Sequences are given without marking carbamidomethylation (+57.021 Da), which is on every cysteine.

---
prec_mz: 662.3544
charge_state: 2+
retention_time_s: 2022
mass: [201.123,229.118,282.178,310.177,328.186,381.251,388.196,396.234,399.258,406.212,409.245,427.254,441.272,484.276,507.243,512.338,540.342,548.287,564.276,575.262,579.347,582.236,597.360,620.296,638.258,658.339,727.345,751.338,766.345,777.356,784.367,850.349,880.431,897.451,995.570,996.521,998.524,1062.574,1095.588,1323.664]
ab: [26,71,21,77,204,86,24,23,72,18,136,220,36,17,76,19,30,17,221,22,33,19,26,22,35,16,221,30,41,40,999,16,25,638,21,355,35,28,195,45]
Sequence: EVVVIGYGTQMK (0.99)
Modified residues: none
Elemental formula: C59H98N14O18S
Theoretical neutral mass: 1322.6904 Da
Intensity explained: 84%
Observed mass: 1322.694 Da
Peak assignments:
201.123	a2
229.118	b2
310.177	b3-H2O
328.186	b3
399.258	a4
406.212	y3
409.245	b4-H2O
427.254	b4
540.342	b5
564.276	y5
579.347	b6-H2O
597.360	b6
727.345	y6
784.367	y7
880.431	y8-NH3
897.451	y8
996.521	y9
1095.588	y10

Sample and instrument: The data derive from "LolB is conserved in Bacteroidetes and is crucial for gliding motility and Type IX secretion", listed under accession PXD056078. The sample derives from Flavobacterium johnsoniae. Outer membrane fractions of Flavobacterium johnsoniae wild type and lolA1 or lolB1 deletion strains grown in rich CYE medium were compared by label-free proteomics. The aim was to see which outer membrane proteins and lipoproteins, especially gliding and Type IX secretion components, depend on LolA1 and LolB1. Protease for the digest: trypsin. For these measurements the instrument was timsTOF Pro.